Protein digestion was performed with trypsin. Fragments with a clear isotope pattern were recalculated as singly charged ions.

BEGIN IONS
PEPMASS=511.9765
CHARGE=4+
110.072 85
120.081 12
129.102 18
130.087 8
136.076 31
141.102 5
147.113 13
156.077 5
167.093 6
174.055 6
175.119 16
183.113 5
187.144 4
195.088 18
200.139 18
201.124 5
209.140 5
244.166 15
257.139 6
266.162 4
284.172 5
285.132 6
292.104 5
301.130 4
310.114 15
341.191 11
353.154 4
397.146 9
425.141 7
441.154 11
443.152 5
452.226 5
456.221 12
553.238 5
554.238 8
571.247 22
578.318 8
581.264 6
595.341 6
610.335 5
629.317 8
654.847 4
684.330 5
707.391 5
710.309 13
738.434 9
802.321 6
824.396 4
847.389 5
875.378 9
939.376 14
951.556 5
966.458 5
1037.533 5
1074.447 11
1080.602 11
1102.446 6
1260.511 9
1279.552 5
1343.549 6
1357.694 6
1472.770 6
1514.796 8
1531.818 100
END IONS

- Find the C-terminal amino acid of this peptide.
  Lysine (K)

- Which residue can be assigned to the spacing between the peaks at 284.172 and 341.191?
  They sit 57.019 apart, and that matches glycine (G) (residue mass 57.021).

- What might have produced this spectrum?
  HGDMLTM[Oxidation]HYTGTLDDGHK
Match confidence: 98%

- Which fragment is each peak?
  110.072  imm H
129.102  y1-H2O
130.087  y1-NH3
136.076  imm Y
147.113  y1
167.093  a2
195.088  b2
266.162  y2-H2O
284.172  y2
292.104  b3-H2O
301.130  internal-HY
310.114  b3
341.191  y3
425.141  internal-DDGH
441.154  b4
456.221  y4
553.238  y5-H2O
554.238  b5
571.247  y5
684.330  y6
802.321  b7
824.396  y8-H2O
875.378  b8-CH4SO
939.376  b8
1074.447  a9
1102.446  b9
1260.511  b11
1343.549  b12-H2O

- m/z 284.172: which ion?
  You are looking at y2 at m/z 284.172, which corresponds to the last 2 residues (HK), charge 1+.

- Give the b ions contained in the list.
  b2, b3, b4, b5, b7, b8, b9 and b11.